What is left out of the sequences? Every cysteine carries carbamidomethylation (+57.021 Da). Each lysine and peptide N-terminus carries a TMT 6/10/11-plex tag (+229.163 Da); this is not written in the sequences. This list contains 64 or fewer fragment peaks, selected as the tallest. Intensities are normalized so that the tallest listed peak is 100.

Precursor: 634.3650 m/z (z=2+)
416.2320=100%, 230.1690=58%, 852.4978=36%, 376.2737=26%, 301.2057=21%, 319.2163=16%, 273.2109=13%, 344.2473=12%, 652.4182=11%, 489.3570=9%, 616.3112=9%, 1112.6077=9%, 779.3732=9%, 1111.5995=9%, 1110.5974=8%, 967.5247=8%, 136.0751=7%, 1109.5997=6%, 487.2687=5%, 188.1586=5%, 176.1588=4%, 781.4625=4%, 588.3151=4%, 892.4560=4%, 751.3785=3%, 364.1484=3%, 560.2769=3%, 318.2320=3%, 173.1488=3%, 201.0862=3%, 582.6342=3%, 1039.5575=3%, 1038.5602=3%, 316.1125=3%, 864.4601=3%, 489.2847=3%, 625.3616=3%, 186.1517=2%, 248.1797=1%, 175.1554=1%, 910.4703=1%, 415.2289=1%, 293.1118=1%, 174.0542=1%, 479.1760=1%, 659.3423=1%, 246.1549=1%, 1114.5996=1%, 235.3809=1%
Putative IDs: {"ADALYEK": "80%"}
Ions assigned:
- Imm-Y, 136.0751
- tag ion, 230.1690
- a1, 273.2109
- internal-YE, 293.1118
- b1, 301.2057
- y1, 376.2737
- b2, 416.2320
- b3, 487.2687
- parent-H2O^2, 625.3616
- y4, 781.4625
- y5, 852.4978
- a6, 864.4601
- b6, 892.4560
- y6, 967.5247

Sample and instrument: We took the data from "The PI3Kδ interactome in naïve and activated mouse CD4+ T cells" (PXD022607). Organism(s): Mus musculus. Conditions of this sample: material: CD4+ T cell blasts; extract: streptavidin affinity purification; mixed: p110δ-AviTag vs control pull-down, unstimulated vs TCR-stimulated. Protease for the digest: trypsin. Mass spectrometer: Q Exactive Plus. Fragmentation method: HCD.